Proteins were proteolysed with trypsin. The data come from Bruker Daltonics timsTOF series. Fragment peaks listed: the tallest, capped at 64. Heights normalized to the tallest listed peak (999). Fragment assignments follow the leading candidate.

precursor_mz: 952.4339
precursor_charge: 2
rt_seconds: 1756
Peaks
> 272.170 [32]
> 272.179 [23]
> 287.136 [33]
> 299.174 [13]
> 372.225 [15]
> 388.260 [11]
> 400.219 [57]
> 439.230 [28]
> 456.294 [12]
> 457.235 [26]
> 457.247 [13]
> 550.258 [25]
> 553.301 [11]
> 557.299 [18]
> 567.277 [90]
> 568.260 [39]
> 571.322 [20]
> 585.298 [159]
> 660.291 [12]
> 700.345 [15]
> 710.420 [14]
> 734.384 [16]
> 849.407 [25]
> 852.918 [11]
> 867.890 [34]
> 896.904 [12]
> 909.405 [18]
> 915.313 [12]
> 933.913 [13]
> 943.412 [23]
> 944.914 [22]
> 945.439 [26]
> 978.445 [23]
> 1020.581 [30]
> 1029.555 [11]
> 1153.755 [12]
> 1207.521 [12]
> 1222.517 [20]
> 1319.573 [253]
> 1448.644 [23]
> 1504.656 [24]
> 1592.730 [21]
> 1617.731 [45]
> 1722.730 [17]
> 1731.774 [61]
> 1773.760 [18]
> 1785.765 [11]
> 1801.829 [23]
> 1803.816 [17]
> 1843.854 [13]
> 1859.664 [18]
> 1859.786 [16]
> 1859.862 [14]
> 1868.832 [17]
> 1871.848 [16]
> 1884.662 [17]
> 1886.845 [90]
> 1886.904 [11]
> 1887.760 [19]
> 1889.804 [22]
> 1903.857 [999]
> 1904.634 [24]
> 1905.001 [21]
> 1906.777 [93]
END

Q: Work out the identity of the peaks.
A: 272.170 -> y2 +PR | 456.294 -> y4 +AI | 571.322 -> y5 +D | 734.384 -> y6 +Y | 849.407 -> y7 +D | 978.445 -> y8 +E | 1222.517 -> y10 +DE | 1319.573 -> y11 +P | 660.291 -> y11 2+ | 1504.656 -> y13 +GQ | 1617.731 -> y14 +L | 1731.774 -> y15 +N | 287.136 -> b3 +TAN | 400.219 -> b4 +L | 457.235 -> b5 +G | 585.298 -> b6 +Q | 553.301 -> y5-H2O | 1785.765 -> y16-NH3 | 439.230 -> b5-H2O | 909.405 -> b9-NH3 | 372.225 -> a4 | 557.299 -> a6 | 1903.857 -> parent

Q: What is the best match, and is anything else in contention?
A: TANLGQPDEEDYDAIPR (0.99)

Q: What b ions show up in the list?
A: b3, b4, b5 and b6.

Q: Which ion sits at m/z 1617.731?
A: The peak at m/z 1617.731 is the ion y14, which here means the last 14 residues (LGQPDEEDYDAIPR), charge 1+.

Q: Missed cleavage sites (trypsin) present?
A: None were missed.

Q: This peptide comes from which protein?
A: Argininosuccinate synthase (argG, Q8X9M0, Escherichia coli), residues 42 to 58.